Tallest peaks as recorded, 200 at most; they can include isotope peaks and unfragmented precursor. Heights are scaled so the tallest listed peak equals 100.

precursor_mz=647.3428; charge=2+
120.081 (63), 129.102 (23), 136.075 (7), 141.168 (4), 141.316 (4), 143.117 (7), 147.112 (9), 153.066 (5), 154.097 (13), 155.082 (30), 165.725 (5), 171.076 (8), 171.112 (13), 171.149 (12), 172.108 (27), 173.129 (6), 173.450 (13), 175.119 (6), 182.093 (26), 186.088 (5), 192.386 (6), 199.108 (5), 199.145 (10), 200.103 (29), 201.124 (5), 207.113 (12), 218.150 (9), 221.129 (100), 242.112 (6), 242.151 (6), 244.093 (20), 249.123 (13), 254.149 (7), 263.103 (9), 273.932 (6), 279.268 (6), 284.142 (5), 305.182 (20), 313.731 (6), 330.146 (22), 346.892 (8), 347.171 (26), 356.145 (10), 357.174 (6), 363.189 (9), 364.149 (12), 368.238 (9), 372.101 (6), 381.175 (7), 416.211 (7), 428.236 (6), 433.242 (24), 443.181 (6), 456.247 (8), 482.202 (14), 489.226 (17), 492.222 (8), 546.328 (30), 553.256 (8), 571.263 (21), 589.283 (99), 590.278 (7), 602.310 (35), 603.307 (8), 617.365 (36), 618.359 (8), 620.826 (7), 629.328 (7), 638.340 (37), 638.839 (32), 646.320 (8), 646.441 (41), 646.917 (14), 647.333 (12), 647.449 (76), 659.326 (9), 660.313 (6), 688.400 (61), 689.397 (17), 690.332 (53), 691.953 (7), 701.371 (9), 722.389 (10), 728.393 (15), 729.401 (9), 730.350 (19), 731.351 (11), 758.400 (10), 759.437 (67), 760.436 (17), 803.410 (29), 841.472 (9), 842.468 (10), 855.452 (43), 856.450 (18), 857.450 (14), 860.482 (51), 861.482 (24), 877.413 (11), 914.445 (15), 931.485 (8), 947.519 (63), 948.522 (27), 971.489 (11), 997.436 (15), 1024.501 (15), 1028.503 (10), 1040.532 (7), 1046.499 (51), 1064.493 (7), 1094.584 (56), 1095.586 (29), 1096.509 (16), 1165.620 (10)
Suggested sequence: QAFSTAAALQSAK
How sure: 99%
Runners-up: none close
Mass error: -1.1 ppm
Intensity explained: 42%
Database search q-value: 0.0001
Taxon: Homo sapiens
Observed mass: 1292.671 Da
Order not fixed by the main ion series: none
Annotation: 120.081 Imm-F, 129.102 y1-H2O, 147.112 y1, 172.108 a2, 182.093 b2-H2O, 200.103 b2, 201.124 y2-NH3, 218.150 y2, 242.151 LQ internal, 305.182 y3, 330.146 b3-NH3, 347.171 b3, 416.211 y4-NH3, 433.242 y4, 546.328 y5, 617.365 y6, 638.340 precursor-H2O++, 638.839 precursor-H2O++ iso1, 688.400 y7, 730.350 b8-H2O, 731.351 b8-H2O iso1, 759.437 y8, 760.436 y8 iso1, 842.468 y9-H2O, 860.482 y9, 861.482 y9 iso1, 947.519 y10, 948.522 y10 iso1, 971.489 b10-H2O, 1094.584 y11, 1095.586 y11 iso1, 1165.620 y12
Likely interfering peptide: TFDQLTPEESK, 2+, precursor 647.81. Ions: 249.123 b2, 363.189 y3, 364.149 b3, 589.283 y5, 690.332 y6, 803.410 y7, 1046.499 y9

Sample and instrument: This sample is of Homo sapiens origin. Sample conditions: strain: HEK293T; material: cells; genotype: 3x-FLAG empty vector; treatment: anti-FLAG pull-down; extract: anti-FLAG immunoprecipitation. The proteins underwent trypsin digestion. The instrument in this experiment was Orbitrap Fusion; ions were fragmented by HCD.